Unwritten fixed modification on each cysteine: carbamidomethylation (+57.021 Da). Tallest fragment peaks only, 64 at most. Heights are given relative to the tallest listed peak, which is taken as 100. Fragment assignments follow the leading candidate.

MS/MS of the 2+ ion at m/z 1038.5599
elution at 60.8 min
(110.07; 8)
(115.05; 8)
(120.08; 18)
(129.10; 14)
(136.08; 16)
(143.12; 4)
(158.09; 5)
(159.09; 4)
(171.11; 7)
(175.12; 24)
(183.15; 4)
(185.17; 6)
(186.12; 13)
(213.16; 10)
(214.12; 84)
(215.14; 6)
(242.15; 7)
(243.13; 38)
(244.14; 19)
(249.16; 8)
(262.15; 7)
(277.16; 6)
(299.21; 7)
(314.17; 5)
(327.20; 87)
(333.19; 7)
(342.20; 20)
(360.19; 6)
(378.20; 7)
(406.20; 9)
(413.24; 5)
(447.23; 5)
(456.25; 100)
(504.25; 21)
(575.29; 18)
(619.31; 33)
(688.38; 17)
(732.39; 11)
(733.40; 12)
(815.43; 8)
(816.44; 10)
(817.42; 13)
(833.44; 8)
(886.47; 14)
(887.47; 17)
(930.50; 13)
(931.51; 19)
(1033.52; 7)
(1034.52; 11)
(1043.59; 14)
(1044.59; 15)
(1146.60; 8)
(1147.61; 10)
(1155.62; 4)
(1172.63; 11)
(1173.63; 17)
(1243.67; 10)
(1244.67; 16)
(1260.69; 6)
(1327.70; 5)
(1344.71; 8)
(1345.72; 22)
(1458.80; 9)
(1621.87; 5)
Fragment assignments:
mz,ion
115.05,b1
136.08,Imm-Y
158.09,y1-NH3
175.12,y1
185.17,int. VL-CO
186.12,a2
213.16,int. VL
214.12,b2
215.14,int. LT
242.15,int. LAG
243.13,int. LE
244.14,y2-H2O
249.16,int. YL-CO
262.15,y2
277.16,int. YL
299.21,a3
314.17,int. AEI
327.20,b3
333.19,y3
342.20,int. VLE
360.19,int. YLT-H2O
378.20,int. YLT
406.20,int. LEY
447.23,y4
456.25,b4
504.25,y5
575.29,y6
619.31,b5
688.38,y7
732.39,b6
815.43,b7-H2O
817.42,y8
833.44,b7
886.47,b8-H2O
930.50,y9
1033.52,b9
1043.59,y10
1044.59,y10 M+1
1146.60,b10
1147.61,b10 M+1
1172.63,y11
1243.67,y12
1327.70,y13-NH3
1344.71,y13
Sequence: [Carbamyl]-AVLEYLTAEILELAGNASR, 0.99
PTMs: carbamylation on the N-terminus
Calculated monoisotopic mass: 2075.0899 Da
Cleavages seen: 18 of 18
Source protein: Histone H2A type 1-A (H2AC1, Q96QV6)
Measured neutral mass: 2075.105 Da

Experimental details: The sample originates from Homo sapiens. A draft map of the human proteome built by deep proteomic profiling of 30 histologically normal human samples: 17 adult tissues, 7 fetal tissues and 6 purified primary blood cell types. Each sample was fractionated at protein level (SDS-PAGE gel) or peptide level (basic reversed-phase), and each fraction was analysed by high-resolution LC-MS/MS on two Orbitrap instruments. Fragmentation = HCD.